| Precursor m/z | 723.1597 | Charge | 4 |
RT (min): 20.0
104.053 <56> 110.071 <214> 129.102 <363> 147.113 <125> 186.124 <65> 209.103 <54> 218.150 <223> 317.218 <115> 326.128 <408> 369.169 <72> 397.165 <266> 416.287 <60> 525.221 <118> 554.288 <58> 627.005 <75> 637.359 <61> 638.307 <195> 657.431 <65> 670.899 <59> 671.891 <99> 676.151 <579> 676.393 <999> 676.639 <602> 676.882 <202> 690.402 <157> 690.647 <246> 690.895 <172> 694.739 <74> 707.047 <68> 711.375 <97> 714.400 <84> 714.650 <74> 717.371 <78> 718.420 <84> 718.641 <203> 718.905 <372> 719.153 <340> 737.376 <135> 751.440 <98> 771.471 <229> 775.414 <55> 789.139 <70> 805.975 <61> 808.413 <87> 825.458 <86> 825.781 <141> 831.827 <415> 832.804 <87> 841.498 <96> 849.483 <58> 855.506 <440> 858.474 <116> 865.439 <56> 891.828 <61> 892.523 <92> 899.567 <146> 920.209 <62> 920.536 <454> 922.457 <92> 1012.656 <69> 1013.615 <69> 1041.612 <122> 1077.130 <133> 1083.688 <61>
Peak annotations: 147.113 -> y1+, 218.150 -> y2+, 317.218 -> y3+, 416.287 -> y4+, 657.431 -> y7+, 771.471 -> y8+, 899.567 -> y9+, 1012.656 -> y10+, 1083.688 -> y11+, 670.899 -> y13++, 805.975 -> y16++, 841.498 -> y17++, 920.536 -> y19++, 1041.612 -> y22++, 694.739 -> y22+++, 1077.130 -> y23++, 718.420 -> y23+++, 751.440 -> y24+++, 789.139 -> y25+++, 831.827 -> y27+++, 855.506 -> y28+++, 690.402 -> y30++++, 326.128 -> b3+, 397.165 -> b4+, 525.221 -> b6+, 638.307 -> b7+, 737.376 -> b8+, 808.413 -> b9+, 865.439 -> b10+, 922.457 -> b11+, 554.288 -> b13++, 711.375 -> b17++, 775.414 -> b18++, 707.047 -> b23+++, 825.458 -> b27+++, 858.474 -> b28+++, 129.102 -> y1-H2O+, 369.169 -> a4+, 718.905 -> parent-NH3++++, 186.124 -> int. GK, 209.103 -> int. HA, 104.053 -> Imm-M, 110.071 -> Imm-H, 690.647 -> y30++++ isotope, 690.895 -> y30++++ 2nd isotope, 719.153 -> parent-NH3++++ isotope
Candidate: MGHAGAIVAGGKGTAAAKQEALKNAGIVVAK
Match probability: 0.99
Modified residues: none | Molecular formula: C125H217N39O37S | Calculated mass: 2888.6018 Da | Matched intensity: 66% | Backbone bonds with an ion: 24 of 30 | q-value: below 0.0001 | Source protein: Succinate--CoA ligase [ADP-forming] subunit alpha (sucD, B2UMH4) | Residues: 247-277 | Taxon: Akkermansia muciniphila | Precursor neutral mass: 2888.610 Da | Residues the ladder does not order: G2-H3, G5-A6, Q19-E20, A25-I27

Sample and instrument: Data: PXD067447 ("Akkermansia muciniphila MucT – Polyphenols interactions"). The sample was taken from Akkermansia muciniphila ATCC BAA-835. enzyme=trypsin. MS/MS on Orbitrap Exploris 480, fragmentation by HCD.